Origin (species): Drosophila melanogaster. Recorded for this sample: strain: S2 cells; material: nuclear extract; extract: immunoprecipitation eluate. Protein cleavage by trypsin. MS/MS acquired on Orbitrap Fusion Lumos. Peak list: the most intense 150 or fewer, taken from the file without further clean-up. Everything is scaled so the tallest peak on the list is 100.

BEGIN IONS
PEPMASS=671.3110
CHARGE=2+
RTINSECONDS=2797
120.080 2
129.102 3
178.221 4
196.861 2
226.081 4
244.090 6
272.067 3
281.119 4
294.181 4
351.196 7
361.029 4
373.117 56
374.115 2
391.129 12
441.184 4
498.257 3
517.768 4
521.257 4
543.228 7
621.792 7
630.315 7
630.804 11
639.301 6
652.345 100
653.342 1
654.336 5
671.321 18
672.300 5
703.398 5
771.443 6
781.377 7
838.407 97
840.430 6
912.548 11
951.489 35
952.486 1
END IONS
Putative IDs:
* ENM[+15.9949]LGEPGFGFK (99%)
Calculated monoisotopic mass: 1340.6071 Da
Mass error: +0.3 ppm
Cleavages seen: 7 of 11
Protein: Short-chain specific acyl-CoA dehydrogenase, mitochondrial (Arc42, Q9VDT1)
Protein positions: 244-255
Organism: Drosophila melanogaster
Precursor neutral mass: 1340.607 Da
Stretches of unproven order: E1-N2, P7-F9, F11-K12
Annotated peaks: y6 (652.345); y8 (838.407); b3-H2O (373.117); y9 (951.489); b3 (391.129); y7 (781.377); y3 (351.196); b5-H2O (543.228); b2 (244.090); b2-H2O (226.081); y2 (294.181); y1-H2O (129.102); immonium F (120.080); y9 isotope (952.486); y6 isotope (653.342)